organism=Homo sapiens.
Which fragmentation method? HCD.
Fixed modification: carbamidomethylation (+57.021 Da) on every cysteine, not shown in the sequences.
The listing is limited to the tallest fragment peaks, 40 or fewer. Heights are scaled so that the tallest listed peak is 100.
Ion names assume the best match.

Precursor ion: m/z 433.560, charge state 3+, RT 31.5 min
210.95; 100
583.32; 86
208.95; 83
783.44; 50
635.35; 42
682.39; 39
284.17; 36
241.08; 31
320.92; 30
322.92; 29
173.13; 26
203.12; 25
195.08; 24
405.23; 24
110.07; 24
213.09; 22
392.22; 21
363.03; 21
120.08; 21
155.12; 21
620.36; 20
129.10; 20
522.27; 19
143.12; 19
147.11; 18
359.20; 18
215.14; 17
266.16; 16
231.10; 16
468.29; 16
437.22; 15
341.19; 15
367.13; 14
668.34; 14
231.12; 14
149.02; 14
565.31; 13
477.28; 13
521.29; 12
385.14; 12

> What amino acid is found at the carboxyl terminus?
That is lysine (K).

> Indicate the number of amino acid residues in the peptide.
Residue count: 12.

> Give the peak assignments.
- Imm-H, 110.07
- y1-H2O, 129.10
- y1, 147.11
- a2, 231.10
- b2-H2O, 241.08
- y2-H2O, 266.16
- y2, 284.17
- b4-H2O, 385.14
- y7^2+, 392.22
- int(DALH), 437.22
- y4, 468.29
- y9^2+, 477.28
- y5-H2O, 565.31
- y5, 583.32
- y6, 682.39
- y7, 783.44

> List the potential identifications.
EESGLTVDALHK [confident, 99%]

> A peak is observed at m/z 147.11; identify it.
m/z 147.11 is labelled y1, which refers to the last residue (K), charge 1+.

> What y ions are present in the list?
y1, y2, y4, y5, y6, y7 and y9.